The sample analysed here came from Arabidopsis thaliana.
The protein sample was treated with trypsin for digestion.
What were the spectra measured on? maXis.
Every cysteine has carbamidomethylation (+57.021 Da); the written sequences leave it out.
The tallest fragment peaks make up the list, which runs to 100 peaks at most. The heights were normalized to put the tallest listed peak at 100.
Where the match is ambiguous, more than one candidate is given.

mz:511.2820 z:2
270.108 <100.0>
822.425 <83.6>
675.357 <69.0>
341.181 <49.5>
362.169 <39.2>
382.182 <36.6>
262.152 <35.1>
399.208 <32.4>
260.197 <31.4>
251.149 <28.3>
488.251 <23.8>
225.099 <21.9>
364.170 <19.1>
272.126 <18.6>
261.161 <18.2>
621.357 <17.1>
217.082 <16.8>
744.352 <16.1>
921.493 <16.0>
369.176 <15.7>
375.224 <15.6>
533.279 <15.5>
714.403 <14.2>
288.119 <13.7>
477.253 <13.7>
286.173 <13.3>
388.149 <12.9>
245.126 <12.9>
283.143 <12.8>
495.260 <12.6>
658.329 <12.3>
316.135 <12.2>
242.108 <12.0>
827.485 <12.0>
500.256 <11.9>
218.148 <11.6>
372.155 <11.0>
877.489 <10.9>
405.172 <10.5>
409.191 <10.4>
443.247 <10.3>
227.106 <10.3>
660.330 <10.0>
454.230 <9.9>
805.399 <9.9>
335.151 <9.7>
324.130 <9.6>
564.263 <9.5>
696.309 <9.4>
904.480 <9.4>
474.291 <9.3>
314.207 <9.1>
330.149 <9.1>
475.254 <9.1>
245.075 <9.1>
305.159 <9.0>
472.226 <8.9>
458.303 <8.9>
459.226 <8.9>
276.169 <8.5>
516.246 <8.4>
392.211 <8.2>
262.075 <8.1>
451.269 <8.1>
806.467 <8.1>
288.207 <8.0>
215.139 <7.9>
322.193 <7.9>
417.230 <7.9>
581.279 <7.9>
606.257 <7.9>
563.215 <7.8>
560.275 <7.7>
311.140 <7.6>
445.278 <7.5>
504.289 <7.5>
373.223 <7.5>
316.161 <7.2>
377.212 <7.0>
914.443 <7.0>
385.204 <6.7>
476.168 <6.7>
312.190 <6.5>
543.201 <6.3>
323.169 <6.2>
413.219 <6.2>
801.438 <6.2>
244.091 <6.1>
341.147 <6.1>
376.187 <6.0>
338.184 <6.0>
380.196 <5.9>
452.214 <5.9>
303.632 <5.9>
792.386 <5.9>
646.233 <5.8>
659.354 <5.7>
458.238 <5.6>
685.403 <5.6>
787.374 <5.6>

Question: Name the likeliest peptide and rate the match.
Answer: TDALFVDLK (99%)

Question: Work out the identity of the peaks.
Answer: 217.08 -> b2, 260.20 -> y2, 270.11 -> b3-H2O, 288.12 -> b3, 375.22 -> y3, 474.29 -> y4, 621.36 -> y5, 744.35 -> b7-H2O

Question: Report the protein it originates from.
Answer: Exportin-2 (CAS, Q9ZPY7), residues 172 to 180; the same sequence is also encoded elsewhere (other genes: 1).

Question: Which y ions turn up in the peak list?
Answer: y2, y3, y4 and y5.